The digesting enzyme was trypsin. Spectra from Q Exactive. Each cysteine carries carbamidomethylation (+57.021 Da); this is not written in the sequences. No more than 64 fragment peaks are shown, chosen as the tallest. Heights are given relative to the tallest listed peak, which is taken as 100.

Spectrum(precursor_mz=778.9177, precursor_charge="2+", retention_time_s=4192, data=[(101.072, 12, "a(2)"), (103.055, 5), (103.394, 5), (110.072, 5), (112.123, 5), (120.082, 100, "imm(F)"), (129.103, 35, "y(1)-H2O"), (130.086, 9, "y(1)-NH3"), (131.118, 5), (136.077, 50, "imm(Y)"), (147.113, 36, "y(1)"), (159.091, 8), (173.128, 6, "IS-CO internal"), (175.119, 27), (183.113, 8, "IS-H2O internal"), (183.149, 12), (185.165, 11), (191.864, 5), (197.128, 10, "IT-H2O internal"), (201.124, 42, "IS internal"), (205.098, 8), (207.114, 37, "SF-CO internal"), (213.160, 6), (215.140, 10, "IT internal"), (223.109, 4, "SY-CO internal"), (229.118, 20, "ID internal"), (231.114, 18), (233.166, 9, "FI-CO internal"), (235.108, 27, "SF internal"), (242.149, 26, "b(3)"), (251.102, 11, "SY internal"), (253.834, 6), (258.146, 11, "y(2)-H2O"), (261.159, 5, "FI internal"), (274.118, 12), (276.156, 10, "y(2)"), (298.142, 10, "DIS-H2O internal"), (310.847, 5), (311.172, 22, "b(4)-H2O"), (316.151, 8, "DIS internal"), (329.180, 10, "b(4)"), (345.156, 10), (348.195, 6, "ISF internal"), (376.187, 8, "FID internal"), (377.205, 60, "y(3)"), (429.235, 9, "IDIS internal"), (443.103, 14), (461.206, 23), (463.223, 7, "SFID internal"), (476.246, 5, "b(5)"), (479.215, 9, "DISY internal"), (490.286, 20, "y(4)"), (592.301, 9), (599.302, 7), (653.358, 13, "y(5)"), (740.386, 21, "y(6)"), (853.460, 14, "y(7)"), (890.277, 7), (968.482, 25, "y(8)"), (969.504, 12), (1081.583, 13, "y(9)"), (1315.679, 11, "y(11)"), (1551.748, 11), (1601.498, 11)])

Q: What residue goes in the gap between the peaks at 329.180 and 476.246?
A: Between the peaks lies a gap of 147.066, matching phenylalanine (F), for which the residue mass is 147.068.

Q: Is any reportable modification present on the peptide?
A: Negative.

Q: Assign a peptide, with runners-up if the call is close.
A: GAISFIDISYITEK 99%

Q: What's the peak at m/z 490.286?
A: m/z 490.286 is labelled y(4), which refers to the last 4 residues (ITEK), charge 1+.

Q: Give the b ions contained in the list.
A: b3, b4 and b5.